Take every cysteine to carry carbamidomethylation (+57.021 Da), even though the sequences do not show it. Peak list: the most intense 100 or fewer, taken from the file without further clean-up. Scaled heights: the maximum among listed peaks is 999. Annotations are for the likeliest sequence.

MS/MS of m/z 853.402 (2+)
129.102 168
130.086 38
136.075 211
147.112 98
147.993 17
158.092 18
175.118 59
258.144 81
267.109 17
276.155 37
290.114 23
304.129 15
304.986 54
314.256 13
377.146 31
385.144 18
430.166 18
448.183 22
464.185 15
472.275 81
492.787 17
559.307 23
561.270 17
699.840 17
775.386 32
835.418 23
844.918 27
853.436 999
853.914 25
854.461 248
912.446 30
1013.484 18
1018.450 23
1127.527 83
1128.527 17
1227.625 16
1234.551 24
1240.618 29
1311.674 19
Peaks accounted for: y1 +K at 147.11; y2 +E at 276.16; y4 +PV at 472.28; y5 +S at 559.31; y7 +SE at 775.39; y8 +H at 912.45; y9 +T at 1013.48; y10 +N at 1127.53; y11 +L at 1240.62; y12 +A at 1311.67; y13 2+ +S at 699.84; b10 at 1018.45; b12 +ES at 1234.55; y1-H2O at 129.10; y1-NH3 at 130.09; y2-H2O at 258.14; b3-H2O at 290.11; b4-H2O at 377.15; b5-H2O at 448.18; b6-H2O at 561.27; Imm-Y at 136.08; y10 13C at 1128.53
Leading candidate: GSYSALNTHSESPVEK [near certain]
Mods: none
Elemental formula: C72H112N20O28
Intensity explained: 41%
Bonds covered: 12 of 15
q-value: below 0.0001
Protein match: Protein RRP5 homolog (Pdcd11, Q6NS46)
Residues: 1138-1153
Measured neutral mass: 1704.789 Da
Order taken from the database: G1-Y3, P13-V14

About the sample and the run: Taxon: Mus musculus. The sample: material: male germ cells; fraction: fraction 1. The peptides result from digestion with trypsin. Fragmentation: HCD; instrument: Q Exactive HF.